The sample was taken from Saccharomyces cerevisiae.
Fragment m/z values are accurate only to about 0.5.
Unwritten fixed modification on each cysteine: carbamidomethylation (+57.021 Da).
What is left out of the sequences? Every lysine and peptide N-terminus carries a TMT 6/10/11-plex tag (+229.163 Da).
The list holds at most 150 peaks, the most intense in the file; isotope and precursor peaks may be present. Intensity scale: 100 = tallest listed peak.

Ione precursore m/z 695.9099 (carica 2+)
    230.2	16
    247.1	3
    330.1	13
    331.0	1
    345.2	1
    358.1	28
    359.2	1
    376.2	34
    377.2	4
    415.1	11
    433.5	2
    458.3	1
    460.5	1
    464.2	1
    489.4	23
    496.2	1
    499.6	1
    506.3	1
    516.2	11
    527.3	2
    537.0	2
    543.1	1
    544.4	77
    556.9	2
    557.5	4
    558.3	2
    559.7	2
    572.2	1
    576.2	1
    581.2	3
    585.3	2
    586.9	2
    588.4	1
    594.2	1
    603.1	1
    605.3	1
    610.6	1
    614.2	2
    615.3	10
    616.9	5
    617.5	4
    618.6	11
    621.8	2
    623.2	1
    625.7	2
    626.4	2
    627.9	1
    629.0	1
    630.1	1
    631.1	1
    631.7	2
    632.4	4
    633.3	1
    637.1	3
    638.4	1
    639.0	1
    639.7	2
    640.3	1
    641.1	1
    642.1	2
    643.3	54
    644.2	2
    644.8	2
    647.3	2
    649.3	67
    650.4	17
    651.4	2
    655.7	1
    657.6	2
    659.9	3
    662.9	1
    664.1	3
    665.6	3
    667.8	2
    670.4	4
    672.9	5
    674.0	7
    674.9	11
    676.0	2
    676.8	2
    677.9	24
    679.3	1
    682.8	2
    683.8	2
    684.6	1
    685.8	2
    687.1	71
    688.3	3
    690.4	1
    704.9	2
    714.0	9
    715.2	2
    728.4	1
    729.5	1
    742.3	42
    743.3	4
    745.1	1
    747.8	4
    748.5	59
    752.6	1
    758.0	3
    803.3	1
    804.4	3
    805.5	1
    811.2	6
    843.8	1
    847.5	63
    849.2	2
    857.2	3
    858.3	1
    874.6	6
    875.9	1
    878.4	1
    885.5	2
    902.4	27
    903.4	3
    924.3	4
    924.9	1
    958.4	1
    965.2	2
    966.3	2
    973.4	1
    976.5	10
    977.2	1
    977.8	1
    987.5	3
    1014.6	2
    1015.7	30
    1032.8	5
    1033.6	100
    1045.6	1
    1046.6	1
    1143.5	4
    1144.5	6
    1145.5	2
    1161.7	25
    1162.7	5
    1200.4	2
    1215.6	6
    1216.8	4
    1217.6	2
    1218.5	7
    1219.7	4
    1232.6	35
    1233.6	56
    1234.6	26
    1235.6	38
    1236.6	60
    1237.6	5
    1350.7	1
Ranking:
  QGEVVCLK, high, 99%
Modified residues: only the fixed ones | Molecular formula: C55[13C]8H109N13[15N]2O17S | Calculated mass: 1389.8056 Da | Bond coverage: 7 of 7 | Measured neutral mass: 1389.805 Da | Order not fixed by the main ion series: none
Ions assigned: 330.1 = a1 | 358.1 = b1 | 359.2 = b1 isotope | 376.2 = y1 | 377.2 = y1 isotope | 415.1 = b2 | 489.4 = y2 | 516.2 = a3 | 544.4 = b3 | 615.3 = a4 | 632.4 = y3-17 | 633.3 = y3-17 isotope | 643.3 = b4 | 644.2 = b4 isotope | 649.3 = y3 | 650.4 = y3 isotope | 687.1 = p-18^2+ | 742.3 = b5 | 743.3 = b5 isotope | 748.5 = y4 | 847.5 = y5 | 885.5 = b6-17 | 902.4 = b6 | 903.4 = b6 isotope | 976.5 = y6 | 987.5 = a7 | 1015.7 = b7 | 1033.6 = y7